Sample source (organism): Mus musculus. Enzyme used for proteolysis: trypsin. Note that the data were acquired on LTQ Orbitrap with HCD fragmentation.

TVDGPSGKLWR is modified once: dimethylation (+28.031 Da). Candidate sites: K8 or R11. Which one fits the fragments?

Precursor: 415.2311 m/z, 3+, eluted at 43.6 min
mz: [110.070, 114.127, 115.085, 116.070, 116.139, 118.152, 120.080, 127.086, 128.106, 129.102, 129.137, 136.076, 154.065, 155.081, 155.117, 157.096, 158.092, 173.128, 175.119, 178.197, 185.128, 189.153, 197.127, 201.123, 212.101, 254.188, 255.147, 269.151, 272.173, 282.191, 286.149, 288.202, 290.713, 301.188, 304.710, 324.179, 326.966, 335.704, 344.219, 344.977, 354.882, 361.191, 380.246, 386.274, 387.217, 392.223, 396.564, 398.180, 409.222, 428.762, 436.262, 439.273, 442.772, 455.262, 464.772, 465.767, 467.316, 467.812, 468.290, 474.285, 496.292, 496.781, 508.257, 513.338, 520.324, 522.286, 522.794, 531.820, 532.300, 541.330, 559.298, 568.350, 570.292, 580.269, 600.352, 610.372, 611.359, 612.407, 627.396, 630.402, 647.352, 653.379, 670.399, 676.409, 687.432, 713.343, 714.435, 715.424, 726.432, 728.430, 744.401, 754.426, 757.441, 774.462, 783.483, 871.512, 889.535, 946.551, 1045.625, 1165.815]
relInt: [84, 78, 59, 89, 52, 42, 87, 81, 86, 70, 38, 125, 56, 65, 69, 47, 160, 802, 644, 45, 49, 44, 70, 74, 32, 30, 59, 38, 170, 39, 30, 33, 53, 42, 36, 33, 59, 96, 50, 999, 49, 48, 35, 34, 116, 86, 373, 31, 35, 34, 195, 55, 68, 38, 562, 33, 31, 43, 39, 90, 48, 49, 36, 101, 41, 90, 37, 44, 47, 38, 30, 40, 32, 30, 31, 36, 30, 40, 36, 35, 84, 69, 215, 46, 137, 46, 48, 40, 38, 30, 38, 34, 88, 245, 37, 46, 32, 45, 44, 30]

y1 at 175.119 and y3 at 474.285 can be explained by K8 but not by R11. Result: site K8, TVDGPSGK(me2)LWR.

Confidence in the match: 90%
Peak identities: 175.119 y1, 474.285 y3, 630.402 y4, 687.432 y5, 344.219 y5^2, 774.462 y6, 871.512 y7, 436.262 y7^2, 464.772 y8^2, 522.286 y9^2, 201.123 b2, 158.092 y1-17, 670.399 y5-17, 335.704 y5-17^2, 757.441 y6-17, 173.128 a2, 409.222 prec-18^3, 301.188 SGK(me2) internal